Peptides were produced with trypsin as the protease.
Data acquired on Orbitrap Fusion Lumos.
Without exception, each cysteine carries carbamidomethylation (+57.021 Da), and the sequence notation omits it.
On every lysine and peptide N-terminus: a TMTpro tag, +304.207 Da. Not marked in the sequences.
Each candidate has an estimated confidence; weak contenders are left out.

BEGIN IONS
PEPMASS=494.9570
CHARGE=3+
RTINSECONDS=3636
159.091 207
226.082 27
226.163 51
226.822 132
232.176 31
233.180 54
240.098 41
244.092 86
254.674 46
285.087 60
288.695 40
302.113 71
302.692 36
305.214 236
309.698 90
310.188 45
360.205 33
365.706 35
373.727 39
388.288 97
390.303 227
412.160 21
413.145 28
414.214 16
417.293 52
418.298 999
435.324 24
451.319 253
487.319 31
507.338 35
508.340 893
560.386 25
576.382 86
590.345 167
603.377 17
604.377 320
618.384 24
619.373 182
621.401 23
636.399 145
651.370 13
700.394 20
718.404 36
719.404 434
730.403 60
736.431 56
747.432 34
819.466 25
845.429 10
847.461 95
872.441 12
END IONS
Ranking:
- LWDQQGK (leaning)
- IWDQQGK (doubtful)
I/L variants: identical fragment masses.
Peak labels (first sequence): 159.091 immonium W | 226.163 y1²⁺ | 244.092 internal DQ | 254.674 y2²⁺ | 302.113 internal WD | 305.214 tag ion | 310.188 y3-NH3²⁺ | 390.303 a1 | 418.298 b1 | 451.319 y1 | 508.340 y2 | 576.382 a2 | 604.377 b2 | 618.384 y3-H2O | 619.373 y3-NH3 | 636.399 y3 | 719.404 b3 | 747.432 y4-NH3 | 819.466 a4 | 847.461 b4